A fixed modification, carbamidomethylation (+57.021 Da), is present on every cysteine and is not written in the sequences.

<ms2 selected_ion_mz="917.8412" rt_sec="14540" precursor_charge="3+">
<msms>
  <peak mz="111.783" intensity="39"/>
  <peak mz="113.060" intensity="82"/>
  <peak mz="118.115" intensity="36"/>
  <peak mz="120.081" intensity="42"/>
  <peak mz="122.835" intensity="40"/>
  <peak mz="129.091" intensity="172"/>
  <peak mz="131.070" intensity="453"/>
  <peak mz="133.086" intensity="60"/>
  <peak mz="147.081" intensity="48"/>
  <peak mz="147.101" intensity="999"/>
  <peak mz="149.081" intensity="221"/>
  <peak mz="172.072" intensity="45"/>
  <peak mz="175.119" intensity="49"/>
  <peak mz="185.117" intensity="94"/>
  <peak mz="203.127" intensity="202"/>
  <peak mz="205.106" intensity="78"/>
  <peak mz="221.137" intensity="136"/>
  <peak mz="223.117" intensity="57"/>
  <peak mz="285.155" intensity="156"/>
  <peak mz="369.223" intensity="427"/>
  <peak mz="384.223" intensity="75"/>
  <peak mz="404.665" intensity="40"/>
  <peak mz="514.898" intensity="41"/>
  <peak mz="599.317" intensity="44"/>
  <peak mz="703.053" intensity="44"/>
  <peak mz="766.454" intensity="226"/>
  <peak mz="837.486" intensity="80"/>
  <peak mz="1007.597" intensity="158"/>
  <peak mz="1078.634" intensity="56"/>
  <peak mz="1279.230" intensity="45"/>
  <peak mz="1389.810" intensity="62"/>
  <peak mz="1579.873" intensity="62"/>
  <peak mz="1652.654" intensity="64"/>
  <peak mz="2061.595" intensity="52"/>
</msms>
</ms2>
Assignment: QSMDLVELVSLFPTLAGLAGLQVPPR
ID confidence: 90%
Modifications: none
Formula: C125H207N31O36S
Precursor mass error: -0.8 ppm
Matched intensity: 27%
Bond coverage: 7 of 25
Precursor neutral mass: 2750.502 Da
Explained peaks:
120.081  immonium F
175.119  y1
185.117  y3²⁺
369.223  y3
766.454  y7
837.486  y8
1007.597  y10
1078.634  y11
1389.810  y14

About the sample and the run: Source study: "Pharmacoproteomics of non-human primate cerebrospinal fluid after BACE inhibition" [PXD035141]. Organism of origin: Macaca mulatta. Sample details: material: cerebrospinal fluid. Enzyme: trypsin. Spectra from Q Exactive, fragmentation method HCD.